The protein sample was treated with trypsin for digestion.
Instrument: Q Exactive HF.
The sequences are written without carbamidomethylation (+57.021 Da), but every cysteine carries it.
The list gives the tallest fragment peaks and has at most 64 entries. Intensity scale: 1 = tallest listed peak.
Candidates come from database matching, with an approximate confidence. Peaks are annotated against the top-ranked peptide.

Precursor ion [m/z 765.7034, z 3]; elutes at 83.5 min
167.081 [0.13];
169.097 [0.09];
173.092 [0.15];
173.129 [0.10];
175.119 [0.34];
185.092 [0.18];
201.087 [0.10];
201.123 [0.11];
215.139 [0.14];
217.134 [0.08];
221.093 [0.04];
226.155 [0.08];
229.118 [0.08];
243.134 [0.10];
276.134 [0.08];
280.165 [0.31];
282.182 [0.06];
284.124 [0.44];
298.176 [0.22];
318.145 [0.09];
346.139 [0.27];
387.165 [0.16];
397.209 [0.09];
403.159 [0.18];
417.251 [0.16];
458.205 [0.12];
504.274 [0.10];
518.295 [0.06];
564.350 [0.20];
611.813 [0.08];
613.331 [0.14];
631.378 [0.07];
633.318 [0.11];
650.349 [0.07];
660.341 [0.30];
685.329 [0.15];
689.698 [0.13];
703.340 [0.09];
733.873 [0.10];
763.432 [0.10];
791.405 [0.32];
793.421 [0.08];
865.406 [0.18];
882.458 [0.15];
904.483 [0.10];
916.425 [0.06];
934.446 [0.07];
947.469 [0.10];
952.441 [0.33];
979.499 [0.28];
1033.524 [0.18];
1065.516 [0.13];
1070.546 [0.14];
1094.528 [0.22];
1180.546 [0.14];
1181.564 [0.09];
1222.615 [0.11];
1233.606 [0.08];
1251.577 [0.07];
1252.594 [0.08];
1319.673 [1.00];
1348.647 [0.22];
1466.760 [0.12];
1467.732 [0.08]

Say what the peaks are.
y1: 175.12
b2: 276.13
internal-PAD: 284.12
b3-NH3: 387.17
internal-ALDP: 397.21
y3: 417.25
b4-NH3: 458.21
y4: 504.27
y5: 633.32
b6-H2O: 685.33
b6: 703.34
y7: 865.41
y8-H2O: 934.45
b8: 947.47
y8: 952.44
y9: 1065.52
y10: 1180.55
y11: 1251.58
y12: 1348.65

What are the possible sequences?
* QFQALDPFPADLSTMESLER, confident, 99%